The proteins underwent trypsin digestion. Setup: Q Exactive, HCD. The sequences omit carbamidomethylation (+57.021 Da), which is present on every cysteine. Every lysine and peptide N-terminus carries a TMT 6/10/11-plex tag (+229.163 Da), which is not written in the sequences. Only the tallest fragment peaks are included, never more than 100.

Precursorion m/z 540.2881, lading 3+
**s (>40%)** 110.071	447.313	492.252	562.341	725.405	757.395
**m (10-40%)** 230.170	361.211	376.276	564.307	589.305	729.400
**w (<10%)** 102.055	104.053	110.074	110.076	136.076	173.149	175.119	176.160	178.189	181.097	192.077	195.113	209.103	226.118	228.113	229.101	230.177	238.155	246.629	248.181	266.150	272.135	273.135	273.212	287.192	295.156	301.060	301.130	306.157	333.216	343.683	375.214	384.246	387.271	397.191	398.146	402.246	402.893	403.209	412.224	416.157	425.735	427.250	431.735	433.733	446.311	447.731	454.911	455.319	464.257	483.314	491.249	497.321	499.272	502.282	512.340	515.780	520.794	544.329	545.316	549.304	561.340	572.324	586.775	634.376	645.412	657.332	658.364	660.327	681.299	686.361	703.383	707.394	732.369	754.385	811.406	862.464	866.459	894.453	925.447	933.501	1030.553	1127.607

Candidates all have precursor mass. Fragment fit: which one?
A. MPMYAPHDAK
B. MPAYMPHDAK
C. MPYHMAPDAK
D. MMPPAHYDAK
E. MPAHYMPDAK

D (MMPPAHYDAK).

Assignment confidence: very strong, 99%
Labelled peaks: y1 at 376.276 | y2 at 447.313 | y3 at 562.341 | y4 at 725.405 | y5 at 862.464 | y5++ at 431.735 | y6 at 933.501 | y7 at 1030.553 | y7++ at 515.780 | y8 at 1127.607 | y8++ at 564.307 | b1 at 361.211 | b2 at 492.252 | b3 at 589.305 | b4 at 686.361 | b5 at 757.395 | b6 at 894.453 | b6++ at 447.731 | b8++ at 586.775 | y3-H2O at 544.329 | y3-NH3 at 545.316 | y4-H2O at 707.394 | a1 at 333.216 | a2 at 464.257 | a4 at 658.364 | a5 at 729.400 | a6 at 866.459 | int. PP at 195.113 | int. AH at 209.103 | int. MP at 229.101 | int. PPA at 266.150 | int. HY-CO at 273.135 | int. HY at 301.130 | int. PAH at 306.157 | int. MPPA at 397.191 | int. PPAH at 403.209 | int. HYD at 416.157 | int. PPAHYD at 681.299 | Imm-M at 104.053 | Imm-H at 110.071 | Imm-Y at 136.076 | tag ion at 230.170